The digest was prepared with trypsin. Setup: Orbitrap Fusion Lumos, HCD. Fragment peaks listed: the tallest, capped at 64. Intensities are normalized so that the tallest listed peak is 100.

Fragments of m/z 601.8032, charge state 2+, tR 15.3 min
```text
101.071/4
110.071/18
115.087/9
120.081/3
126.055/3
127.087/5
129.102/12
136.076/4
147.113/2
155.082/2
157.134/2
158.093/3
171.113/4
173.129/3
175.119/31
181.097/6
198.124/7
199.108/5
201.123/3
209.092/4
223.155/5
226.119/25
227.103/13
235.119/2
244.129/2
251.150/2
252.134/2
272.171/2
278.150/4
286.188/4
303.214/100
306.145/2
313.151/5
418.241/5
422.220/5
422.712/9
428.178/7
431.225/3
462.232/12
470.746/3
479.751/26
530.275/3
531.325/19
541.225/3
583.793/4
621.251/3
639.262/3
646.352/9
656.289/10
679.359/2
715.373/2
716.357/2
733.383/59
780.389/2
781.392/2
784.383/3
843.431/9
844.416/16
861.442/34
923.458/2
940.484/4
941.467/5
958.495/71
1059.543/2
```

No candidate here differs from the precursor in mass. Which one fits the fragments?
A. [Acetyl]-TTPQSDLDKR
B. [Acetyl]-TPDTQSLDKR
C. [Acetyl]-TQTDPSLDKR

Option: A; peptide: [Acetyl]-TTPQSDLDKR. The b and y ions that match come to 12 for A, 6 for B and 6 for C.

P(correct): 99%
Matched peaks:
175.119  y1
303.214  y2
418.241  y3
531.325  y4
646.352  y5
733.383  y6
861.442  y7
431.225  y7(2+)
958.495  y8
479.751  y8(2+)
1059.543  y9
530.275  y9(2+)
158.093  y1-NH3
286.188  y2-NH3
715.373  y6-H2O
716.357  y6-NH3
843.431  y7-H2O
844.416  y7-NH3
422.220  y7-H2O(2+)
422.712  y7-NH3(2+)
940.484  y8-H2O
941.467  y8-NH3
470.746  y8-H2O(2+)
227.103  b2-H2O
171.113  int. TP-CO
181.097  int. TP-H2O
198.124  int. PQ-CO
199.108  int. TP
226.119  int. PQ
244.129  int. DK
313.151  int. PQS
428.178  int. PQSD
656.289  int. PQSDLD
101.071  imm. Q